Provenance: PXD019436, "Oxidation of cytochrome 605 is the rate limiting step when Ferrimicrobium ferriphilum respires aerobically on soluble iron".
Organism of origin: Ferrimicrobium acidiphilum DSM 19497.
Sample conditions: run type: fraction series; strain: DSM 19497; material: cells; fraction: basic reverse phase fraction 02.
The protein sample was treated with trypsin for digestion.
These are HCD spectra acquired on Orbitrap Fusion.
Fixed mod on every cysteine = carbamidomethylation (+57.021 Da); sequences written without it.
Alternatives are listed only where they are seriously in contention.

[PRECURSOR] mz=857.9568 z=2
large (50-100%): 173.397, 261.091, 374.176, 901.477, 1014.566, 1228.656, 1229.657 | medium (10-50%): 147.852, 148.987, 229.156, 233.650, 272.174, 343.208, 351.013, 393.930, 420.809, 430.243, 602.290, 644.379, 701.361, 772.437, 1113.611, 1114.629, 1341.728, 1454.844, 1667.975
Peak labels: 1014.566 [y9+]; 901.477 [y8+]; 1229.657 [y11+ M+1]; 1228.656 [y11+]; 261.091 [b2+]; 374.176 [b3+]; 1341.728 [y12+]; 772.437 [y7+]; 272.174 [y2+]; 430.243 [y4+]; 1113.611 [y10+]; 701.361 [b6+]; 602.290 [b5+]; 1454.844 [y13+]; 644.379 [y6+]; 343.208 [y3+]
Best candidate: MQ[+0.9840]IIDVIEQTISAPR
Assignment confidence: very likely
Elemental formula: C74H127N19O25S
Theoretical neutral mass: 1713.8971 Da
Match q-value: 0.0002
From protein: Polyribonucleotide nucleotidyltransferase (pnp, A0A0D8FYI0)
Residues: 552-566
Order not shown by the fragments: M1-Q2, T10-I11, P14-R15